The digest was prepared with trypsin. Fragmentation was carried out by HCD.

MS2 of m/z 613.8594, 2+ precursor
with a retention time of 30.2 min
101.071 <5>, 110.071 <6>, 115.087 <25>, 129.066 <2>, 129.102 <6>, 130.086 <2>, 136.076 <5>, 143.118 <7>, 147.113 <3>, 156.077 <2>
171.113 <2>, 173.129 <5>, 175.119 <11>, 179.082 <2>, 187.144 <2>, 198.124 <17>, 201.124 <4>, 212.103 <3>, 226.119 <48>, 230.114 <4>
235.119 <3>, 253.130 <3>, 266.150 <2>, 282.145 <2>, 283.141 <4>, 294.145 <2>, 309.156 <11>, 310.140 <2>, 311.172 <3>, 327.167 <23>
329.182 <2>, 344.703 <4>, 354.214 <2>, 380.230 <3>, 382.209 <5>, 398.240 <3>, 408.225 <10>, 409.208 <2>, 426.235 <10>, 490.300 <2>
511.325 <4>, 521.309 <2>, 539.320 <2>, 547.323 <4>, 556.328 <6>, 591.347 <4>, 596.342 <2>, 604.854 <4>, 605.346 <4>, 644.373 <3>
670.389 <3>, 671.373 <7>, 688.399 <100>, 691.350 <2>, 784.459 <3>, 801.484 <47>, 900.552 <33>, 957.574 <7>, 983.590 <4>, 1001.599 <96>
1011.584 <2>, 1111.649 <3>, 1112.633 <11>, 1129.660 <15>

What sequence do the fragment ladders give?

The precursor has m/z 613.8594 and charge 2+, which gives a neutral mass of 1225.704 Da.

y series, C-terminal end first, starting from the mass of water plus a proton (19.018):
y1 175.119: +156.101 = R
y(n) 490.300: +315.181 = a gap, left open
y(n) 591.347: +101.047 = T
y(n) 688.399: +97.052 = P
y(n) 801.484: +113.085 = L/I
y(n) 900.552: +99.068 = V
y(n) 1001.599: +101.047 = T
y(n) 1129.660: +128.061 = Q
From the last y ion to the whole peptide (MH+): 97.05 = P

The b-ion series, read from the N-terminus, with a start of 1.007 (one proton):
b2 226.119: +225.112 = a gap that fits P + Q (order open)
b3 327.167: +101.048 = T
b4 426.235: +99.068 = V
b5 539.320: +113.085 = L/I

Reading, N- to C-terminus: PQTVLPT<315.181>R (unresolved stretches are given as masses). L is written for L/I.

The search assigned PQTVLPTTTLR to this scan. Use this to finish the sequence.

315.181 = TTL (calculated 315.179)
Total: 1225.703 Da calculated, 1225.704 Da from the precursor.

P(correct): 0.99
Marked peaks:
- immonium Q, 101.071
- internal-TV-CO, 173.129
- y1+, 175.119
- a2+, 198.124
- internal-TV, 201.124
- internal-QT-H2O, 212.103
- b2+, 226.119
- internal-QT, 230.114
- b3-H2O+, 309.156
- b3-NH3+, 310.140
- internal-QTV-H2O, 311.172
- b3+, 327.167
- internal-QTV, 329.182
- y6++, 344.703
- a4+, 398.240
- b4-H2O+, 408.225
- b4-NH3+, 409.208
- b4+, 426.235
- y4+, 490.300
- a5+, 511.325
- b5-H2O+, 521.309
- b5+, 539.320
- y10-H2O++, 556.328
- y5+, 591.347
- prec-H2O++, 604.854
- prec-NH3++, 605.346
- y6-H2O+, 670.389
- y6-NH3+, 671.373
- y6+, 688.399
- y7-NH3+, 784.459
- y7+, 801.484
- y8+, 900.552
- y9-H2O+, 983.590
- y9+, 1001.599
- y10-H2O+, 1111.649
- y10-NH3+, 1112.633
- y10+, 1129.660